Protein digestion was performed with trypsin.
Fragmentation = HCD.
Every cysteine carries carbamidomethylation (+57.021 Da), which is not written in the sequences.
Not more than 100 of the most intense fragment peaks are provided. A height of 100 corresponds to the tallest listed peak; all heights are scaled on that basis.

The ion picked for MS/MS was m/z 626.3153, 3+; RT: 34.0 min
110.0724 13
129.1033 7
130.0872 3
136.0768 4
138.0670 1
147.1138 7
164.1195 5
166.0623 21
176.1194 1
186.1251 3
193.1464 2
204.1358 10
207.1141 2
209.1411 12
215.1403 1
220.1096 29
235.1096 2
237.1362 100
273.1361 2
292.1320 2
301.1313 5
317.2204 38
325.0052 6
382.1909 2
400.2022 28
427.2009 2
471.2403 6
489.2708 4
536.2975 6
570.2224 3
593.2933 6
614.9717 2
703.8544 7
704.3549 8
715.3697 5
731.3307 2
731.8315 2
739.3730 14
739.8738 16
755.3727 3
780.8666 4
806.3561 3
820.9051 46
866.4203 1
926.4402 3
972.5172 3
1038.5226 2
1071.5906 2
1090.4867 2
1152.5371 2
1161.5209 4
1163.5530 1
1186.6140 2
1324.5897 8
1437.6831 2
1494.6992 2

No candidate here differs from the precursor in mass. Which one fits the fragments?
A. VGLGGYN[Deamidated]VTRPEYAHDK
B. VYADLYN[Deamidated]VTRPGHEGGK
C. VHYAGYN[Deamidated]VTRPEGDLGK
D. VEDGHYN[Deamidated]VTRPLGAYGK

Choose C, VHYAGYN[Deamidated]VTRPEGDLGK. The b and y ion matches total 3 for A, 2 for B, 17 for C and 2 for D.

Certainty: 99%
Annotation:
ion	m/z
y1+	147.1138
y2+	204.1358
y3+	317.2204
y5+	489.2708
y7+	715.3697
y9+	972.5172
y10+	1071.5906
y10++	536.2975
y11+	1186.6140
y13++	703.8544
y14++	739.3730
y15++	820.9051
y16+++	593.2933
b2+	237.1362
b3+	400.2022
b4+	471.2403
b7+	806.3561
b14++	780.8666
y1-H2O+	129.1033
y1-NH3+	130.0872
y2-H2O+	186.1251
b3-H2O+	382.1909
a2+	209.1411
internal YA-CO	207.1141
internal YA	235.1096
internal HY-CO	273.1361
internal YAG	292.1320
internal HY	301.1313
imm(H)	110.0724
imm(Y)	136.0768
y13++ iso1	704.3549
y14++ iso1	739.8738